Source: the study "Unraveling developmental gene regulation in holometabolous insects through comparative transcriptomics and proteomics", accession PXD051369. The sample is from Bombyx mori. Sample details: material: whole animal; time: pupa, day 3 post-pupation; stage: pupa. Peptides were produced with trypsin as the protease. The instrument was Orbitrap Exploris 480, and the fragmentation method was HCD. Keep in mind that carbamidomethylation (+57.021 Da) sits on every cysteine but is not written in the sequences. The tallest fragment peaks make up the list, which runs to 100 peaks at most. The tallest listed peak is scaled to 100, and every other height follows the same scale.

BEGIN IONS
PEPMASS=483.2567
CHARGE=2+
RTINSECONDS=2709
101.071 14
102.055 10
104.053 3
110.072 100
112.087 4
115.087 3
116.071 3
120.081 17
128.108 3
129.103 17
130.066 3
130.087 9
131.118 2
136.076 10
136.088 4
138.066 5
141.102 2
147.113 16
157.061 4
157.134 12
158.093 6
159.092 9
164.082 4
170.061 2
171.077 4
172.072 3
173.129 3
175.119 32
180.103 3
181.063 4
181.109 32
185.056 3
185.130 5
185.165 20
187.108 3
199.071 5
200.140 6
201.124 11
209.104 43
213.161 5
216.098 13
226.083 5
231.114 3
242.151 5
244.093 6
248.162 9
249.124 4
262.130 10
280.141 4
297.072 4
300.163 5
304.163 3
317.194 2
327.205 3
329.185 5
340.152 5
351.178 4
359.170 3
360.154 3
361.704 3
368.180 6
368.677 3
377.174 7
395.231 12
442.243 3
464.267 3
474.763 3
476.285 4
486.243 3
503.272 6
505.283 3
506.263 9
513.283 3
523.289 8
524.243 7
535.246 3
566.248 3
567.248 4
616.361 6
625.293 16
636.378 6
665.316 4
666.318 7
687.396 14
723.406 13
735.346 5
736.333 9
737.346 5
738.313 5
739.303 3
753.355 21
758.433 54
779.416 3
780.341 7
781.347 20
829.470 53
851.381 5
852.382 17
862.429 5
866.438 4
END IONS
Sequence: VLQTFSDR
How sure: 99%
Formula: C42H68N12O14
Mass error: +1.1 ppm
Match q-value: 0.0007
Stretches of unproven order: S6-D7
Ion assignments: [(175.119, "y(1)"), (377.174, "y(3)"), (524.243, "y(4)"), (625.293, "y(5)"), (753.355, "y(6)"), (866.438, "y(7)"), (213.161, "b(2)"), (158.093, "y(1)-NH3"), (359.170, "y(3)-H2O"), (360.154, "y(3)-NH3"), (735.346, "y(6)-H2O"), (736.333, "y(6)-NH3"), (368.180, "y(6)-H2O²⁺"), (185.165, "a(2)"), (101.071, "immonium Q"), (112.087, "immonium R-NH3"), (120.081, "immonium F")]